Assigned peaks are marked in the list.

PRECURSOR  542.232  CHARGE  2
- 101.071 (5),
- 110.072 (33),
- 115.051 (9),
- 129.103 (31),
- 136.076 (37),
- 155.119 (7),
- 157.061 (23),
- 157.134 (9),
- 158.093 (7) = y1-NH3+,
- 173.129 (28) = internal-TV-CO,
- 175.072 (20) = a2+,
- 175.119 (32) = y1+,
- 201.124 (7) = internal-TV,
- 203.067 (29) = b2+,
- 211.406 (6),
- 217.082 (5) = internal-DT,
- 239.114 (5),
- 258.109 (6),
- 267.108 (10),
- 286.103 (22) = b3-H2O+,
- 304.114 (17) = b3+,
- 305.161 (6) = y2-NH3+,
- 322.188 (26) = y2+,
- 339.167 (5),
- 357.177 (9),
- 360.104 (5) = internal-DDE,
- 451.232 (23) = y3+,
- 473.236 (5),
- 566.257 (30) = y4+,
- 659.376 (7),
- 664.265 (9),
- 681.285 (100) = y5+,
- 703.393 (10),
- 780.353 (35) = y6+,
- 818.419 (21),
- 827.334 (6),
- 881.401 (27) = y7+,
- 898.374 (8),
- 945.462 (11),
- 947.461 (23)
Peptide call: SDTVDDEFR [confident]
Formula: C44H66N12O20 | Monoisotopic mass: 1082.4516 Da | Bonds covered: 7 of 8 | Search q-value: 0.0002 | From protein: Selenocysteine-specific elongation factor (selB, Q182I0) | Position in protein: 117-125 | Organism: Clostridioides difficile | Measured neutral mass: 1082.449 Da | Residues whose order the peaks leave open: S1-D2

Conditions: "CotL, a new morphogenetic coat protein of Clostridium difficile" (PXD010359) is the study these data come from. Derived from Clostridioides difficile 630. Recorded for this sample: strain: 630; material: spores; extract: total spore proteins, urea 8 M. The enzyme used for digestion was trypsin. Acquisition: HCD on Q Exactive HF.